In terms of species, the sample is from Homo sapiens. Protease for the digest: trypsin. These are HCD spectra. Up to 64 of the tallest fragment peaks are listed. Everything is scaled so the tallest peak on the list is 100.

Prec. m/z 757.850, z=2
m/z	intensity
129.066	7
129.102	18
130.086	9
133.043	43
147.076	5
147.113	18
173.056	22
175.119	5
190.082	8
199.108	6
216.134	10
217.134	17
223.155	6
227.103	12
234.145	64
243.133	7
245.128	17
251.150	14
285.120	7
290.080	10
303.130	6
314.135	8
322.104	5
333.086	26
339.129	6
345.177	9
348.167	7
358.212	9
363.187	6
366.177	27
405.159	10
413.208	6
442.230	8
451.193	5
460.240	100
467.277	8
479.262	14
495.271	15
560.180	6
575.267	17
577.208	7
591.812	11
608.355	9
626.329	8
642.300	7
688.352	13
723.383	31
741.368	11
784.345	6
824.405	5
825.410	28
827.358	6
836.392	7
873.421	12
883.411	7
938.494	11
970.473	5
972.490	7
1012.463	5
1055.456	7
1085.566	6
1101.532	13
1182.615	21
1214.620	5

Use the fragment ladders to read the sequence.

The precursor m/z of 757.850 at charge 2+ translates to a neutral mass of 1513.685 Da.

We read the y series from the C-terminus, starting from water plus a proton (19.018):
y1 147.113: +128.095 = K
y2 234.145: +87.032 = S
y3 363.187: +129.042 = E
y4 460.240: +97.053 = P
y5 575.267: +115.027 = D
y6 688.352: +113.085 = L/I
y7 825.410: +137.058 = H
y8 938.494: +113.084 = L/I
y9 1085.566: +147.072 = F
y10 1182.615: +97.049 = P
Taking the last y ion from MH+ leaves 332.08 = an unread stretch

b ladder, read from the N-terminal end, beginning with a proton (1.007):
b 173.056: +172.049 = a gap that could be D + G
b 333.086: +160.030 = C(+57.02)
b 577.208: +244.122 = a gap that could be F + P, or L/I + M
b 827.358: +250.150 = a gap that could be H + L/I
b 1055.456: +228.098 = a gap that could be D + L/I, or E + V, or M + P, or N + N

Result: {172.049}C(+57.02)PFLHLDPESK, incomplete where a mass is shown. L = Leu or Ile.

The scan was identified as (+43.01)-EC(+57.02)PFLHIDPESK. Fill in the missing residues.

172.049 Da is (+43.01)-E, whose residues add up to 172.048.
The peptide's calculated mass is 1513.687 Da.

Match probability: 99%
Annotation: {"129.102": "y1-H2O", "130.086": "y1-NH3", "133.043": "Imm-C(cam)", "147.113": "y1", "173.056": "b1", "199.108": "PE-CO internal", "216.134": "y2-H2O", "217.134": "PF-CO internal", "223.155": "LH-CO internal", "227.103": "PE internal", "234.145": "y2", "245.128": "PF internal", "251.150": "LH internal", "314.135": "PES internal", "333.086": "b2", "345.177": "y3-H2O", "358.212": "PFL internal", "363.187": "y3", "366.177": "HID internal", "405.159": "C(+57.02)PF internal", "413.208": "y7^2", "442.230": "y4-H2O", "460.240": "y4", "479.262": "LHID internal", "495.271": "PFLH internal", "575.267": "y5", "577.208": "b4", "591.812": "y10^2", "608.355": "PFLHI internal", "688.352": "y6", "723.383": "PFLHID internal", "825.410": "y7", "827.358": "b6", "938.494": "y8", "1055.456": "b8", "1085.566": "y9", "1182.615": "y10"}